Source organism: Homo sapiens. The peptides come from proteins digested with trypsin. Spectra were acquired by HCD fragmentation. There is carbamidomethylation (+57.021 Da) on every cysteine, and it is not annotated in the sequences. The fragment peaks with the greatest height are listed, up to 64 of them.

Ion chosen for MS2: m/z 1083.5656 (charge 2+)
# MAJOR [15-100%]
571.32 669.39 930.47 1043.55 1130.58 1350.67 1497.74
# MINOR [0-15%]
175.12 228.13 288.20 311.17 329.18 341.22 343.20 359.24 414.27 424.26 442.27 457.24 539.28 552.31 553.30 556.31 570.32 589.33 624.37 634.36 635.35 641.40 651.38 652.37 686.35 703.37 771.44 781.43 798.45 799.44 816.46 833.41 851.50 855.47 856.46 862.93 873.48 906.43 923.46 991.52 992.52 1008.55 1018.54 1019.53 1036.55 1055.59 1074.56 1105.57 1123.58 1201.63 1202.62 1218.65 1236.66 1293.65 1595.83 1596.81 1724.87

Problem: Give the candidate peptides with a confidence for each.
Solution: INTLQVFGYSLPFDPDAIR - near certain

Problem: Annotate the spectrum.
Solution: 175.12 -> y1; 228.13 -> b2; 288.20 -> y2; 311.17 -> b3-H2O; 329.18 -> b3; 341.22 -> int LQV; 343.20 -> int TLQ; 359.24 -> y3; 414.27 -> a4; 424.26 -> b4-H2O; 442.27 -> b4; 457.24 -> y4-NH3; 552.31 -> b5-H2O; 553.30 -> b5-NH3; 570.32 -> b5; 571.32 -> y5; 641.40 -> a6; 651.38 -> b6-H2O; 652.37 -> b6-NH3; 669.39 -> b6; 686.35 -> y6; 798.45 -> b7-H2O; 799.44 -> b7-NH3; 816.46 -> b7; 833.41 -> y7; 855.47 -> b8-H2O; 856.46 -> b8-NH3; 862.93 -> y15²⁺; 873.48 -> b8; 930.47 -> y8; 1008.55 -> a9; 1018.54 -> b9-H2O; 1019.53 -> b9-NH3; 1036.55 -> b9; 1043.55 -> y9; 1074.56 -> prec-H2O²⁺; 1105.57 -> b10-H2O; 1123.58 -> b10; 1130.58 -> y10; 1218.65 -> b11-H2O; 1236.66 -> b11; 1293.65 -> y11; 1350.67 -> y12; 1497.74 -> y13; 1596.81 -> y14; 1724.87 -> y15

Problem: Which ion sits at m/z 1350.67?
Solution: m/z 1350.67 is identified as y12, representing the last 12 residues (GYSLPFDPDAIR), charge 1+.

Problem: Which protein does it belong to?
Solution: BMP/retinoic acid-inducible neural-specific protein 2 (BRINP2, Q9C0B6), residues 680 to 698.